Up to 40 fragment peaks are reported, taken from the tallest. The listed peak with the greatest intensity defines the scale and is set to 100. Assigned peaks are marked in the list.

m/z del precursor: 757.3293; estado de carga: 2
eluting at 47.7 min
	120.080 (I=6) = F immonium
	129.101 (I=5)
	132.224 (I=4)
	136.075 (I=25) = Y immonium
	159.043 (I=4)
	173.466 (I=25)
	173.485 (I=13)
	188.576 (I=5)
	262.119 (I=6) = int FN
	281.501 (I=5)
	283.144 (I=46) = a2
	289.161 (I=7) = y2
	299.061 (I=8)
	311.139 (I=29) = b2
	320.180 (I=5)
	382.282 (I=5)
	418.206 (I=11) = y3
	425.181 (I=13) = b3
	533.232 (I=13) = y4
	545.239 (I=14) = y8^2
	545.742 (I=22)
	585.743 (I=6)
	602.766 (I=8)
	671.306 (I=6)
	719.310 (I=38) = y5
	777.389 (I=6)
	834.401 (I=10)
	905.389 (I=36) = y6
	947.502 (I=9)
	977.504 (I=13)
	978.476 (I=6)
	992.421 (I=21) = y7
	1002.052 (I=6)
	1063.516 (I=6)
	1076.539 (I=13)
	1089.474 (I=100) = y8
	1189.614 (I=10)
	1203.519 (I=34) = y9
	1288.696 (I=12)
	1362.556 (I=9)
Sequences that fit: {"YFNPSWWDENR": "99%"}
Chemical formula: C71H88N18O20 | Calculated mass: 1512.6422 Da | Precursor error: +1.2 ppm | Protein match: asparagine synthase (glutamine-hydrolyzing) (asn1, B6K745) | Position in protein: 193-203 | Species: Schizosaccharomyces japonicus | Order not fixed by the main ion series: Y1-F2, N10-R11

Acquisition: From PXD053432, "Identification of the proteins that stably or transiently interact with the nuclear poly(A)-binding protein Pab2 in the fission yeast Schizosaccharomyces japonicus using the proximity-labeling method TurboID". Source organism: Schizosaccharomyces japonicus. Conditions of this sample: material: vegetative cells; genotype: Pab2-TurboID fusion; treatment: bait: Pab2-TurboID proximity labeling; extract: streptavidin enrichment of biotinylated proteins. For digestion, trypsin was used. Which instrument and fragmentation? Orbitrap Fusion and HCD.